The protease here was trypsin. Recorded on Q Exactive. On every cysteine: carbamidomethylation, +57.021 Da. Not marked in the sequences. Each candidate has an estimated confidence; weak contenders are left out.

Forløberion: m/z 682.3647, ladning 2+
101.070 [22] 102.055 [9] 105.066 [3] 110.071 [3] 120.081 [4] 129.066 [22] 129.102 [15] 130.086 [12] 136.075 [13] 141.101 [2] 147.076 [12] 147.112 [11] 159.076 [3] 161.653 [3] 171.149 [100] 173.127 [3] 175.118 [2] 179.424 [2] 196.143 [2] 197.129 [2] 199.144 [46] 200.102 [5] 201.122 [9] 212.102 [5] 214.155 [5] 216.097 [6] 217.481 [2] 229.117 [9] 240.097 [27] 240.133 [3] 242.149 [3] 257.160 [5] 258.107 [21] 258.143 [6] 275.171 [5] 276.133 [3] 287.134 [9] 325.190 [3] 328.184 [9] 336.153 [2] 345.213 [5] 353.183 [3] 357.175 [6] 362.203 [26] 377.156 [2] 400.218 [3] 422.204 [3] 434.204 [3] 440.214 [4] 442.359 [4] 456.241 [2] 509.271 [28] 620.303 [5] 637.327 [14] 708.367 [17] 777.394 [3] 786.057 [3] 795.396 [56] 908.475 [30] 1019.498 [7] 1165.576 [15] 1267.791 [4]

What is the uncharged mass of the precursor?
Computed: 1362.715 Da. Method: (m/z − 1.00728) × 2.

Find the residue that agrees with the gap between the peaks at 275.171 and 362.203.
Between the peaks lies a gap of 87.032, matching serine (S), for which the residue mass is 87.032.

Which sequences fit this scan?
  VVEQLSAQFSQK (99%)

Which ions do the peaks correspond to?
- imm(Q), 101.07
- imm(E), 102.06
- imm(F), 120.08
- y_1-18, 129.10
- y_1-17, 130.09
- y_1, 147.11
- internal-SA, 159.08
- a_2, 171.15
- internal-LS-28, 173.13
- b_2, 199.14
- internal-AQ, 200.10
- internal-LS, 201.12
- internal-QL-28, 214.16
- internal-SQ, 216.10
- internal-VE, 229.12
- internal-EQ-18, 240.10
- internal-QL, 242.15
- y_2-18, 257.16
- internal-EQ, 258.11
- y_2-17, 258.14
- y_2, 275.17
- internal-QF, 276.13
- internal-SAQ, 287.13
- b_3, 328.18
- internal-VEQ, 357.18
- y_3, 362.20
- internal-QLSA, 400.22
- internal-SAQF, 434.20
- b_4, 456.24
- y_4, 509.27
- y_5-17, 620.30
- y_5, 637.33
- y_6, 708.37
- y_7-18, 777.39
- y_7, 795.40
- y_8, 908.48
- y_9-17, 1019.50
- y_10, 1165.58

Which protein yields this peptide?
Ferredoxin (HMPREF9195_00254, A0AA87NU58, Treponema medium), residues 21 to 32.

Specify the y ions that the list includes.
y1, y2, y3, y4, y5, y6, y7, y8 and y10.